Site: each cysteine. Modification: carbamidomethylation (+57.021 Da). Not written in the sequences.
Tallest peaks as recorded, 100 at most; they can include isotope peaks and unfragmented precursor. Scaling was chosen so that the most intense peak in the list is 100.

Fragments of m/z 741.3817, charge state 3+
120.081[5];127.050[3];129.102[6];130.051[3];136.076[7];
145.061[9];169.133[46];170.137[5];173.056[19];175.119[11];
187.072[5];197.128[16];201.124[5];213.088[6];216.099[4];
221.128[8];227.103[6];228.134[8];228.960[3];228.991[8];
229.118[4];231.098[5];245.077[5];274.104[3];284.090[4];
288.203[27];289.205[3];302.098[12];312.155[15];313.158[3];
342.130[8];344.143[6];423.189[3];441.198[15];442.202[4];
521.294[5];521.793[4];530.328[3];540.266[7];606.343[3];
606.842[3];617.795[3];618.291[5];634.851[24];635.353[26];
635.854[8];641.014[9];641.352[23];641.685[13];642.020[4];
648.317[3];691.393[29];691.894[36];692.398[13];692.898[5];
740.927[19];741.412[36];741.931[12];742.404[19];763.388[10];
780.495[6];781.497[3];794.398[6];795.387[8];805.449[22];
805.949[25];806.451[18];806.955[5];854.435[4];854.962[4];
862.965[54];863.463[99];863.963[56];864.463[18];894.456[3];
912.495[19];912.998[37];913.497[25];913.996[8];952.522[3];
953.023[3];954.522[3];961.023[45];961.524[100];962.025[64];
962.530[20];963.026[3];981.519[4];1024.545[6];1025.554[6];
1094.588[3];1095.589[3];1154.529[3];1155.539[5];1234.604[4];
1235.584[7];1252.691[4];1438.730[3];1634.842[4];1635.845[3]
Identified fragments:
175.12 y1 +R
288.20 y2 +I
530.33 y4 +LE
521.29 y8(2+)
606.34 y10(2+) +AV
634.85 y11(2+) +G
691.39 y12(2+) +I
805.45 y14(2+) +EV
862.97 y15(2+) +D
912.50 y16(2+) +V
961.02 y17(2+) +P
641.01 y17(3+)
1025.55 y18(2+) +E
173.06 b2 +N[Deamidated]G
302.10 b3 +E
1024.55 y8-17
284.09 b3-18
145.06 a2
274.10 a3
228.13 internal-GAV
312.16 internal-PVD
344.14 internal-VDE
441.20 internal-EPVD
540.27 internal-PVDEV
289.21 y2 M+1
313.16 internal-PVD M+1
442.20 internal-EPVD M+1
521.79 y8(2+) M+1
606.84 y10(2+) M+1
635.35 y11(2+) M+1
635.85 y11(2+) M+2
691.89 y12(2+) M+1
692.40 y12(2+) M+2
692.90 y12(2+) M+3
805.95 y14(2+) M+1
806.45 y14(2+) M+2
806.96 y14(2+) M+3
863.46 y15(2+) M+1
863.96 y15(2+) M+2
864.46 y15(2+) M+3
913.00 y16(2+) M+1
913.50 y16(2+) M+2
914.00 y16(2+) M+3
961.52 y17(2+) M+1
962.03 y17(2+) M+2
962.53 y17(2+) M+3
Match: N[Deamidated]GEPVDEVIGAVPREELEIR
Conf.: 95%
Also possible: none close
Intensity explained: 70% | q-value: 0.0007

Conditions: Protease: trypsin. The fragmentation method was HCD, and the measurements were made on Orbitrap Exploris 480.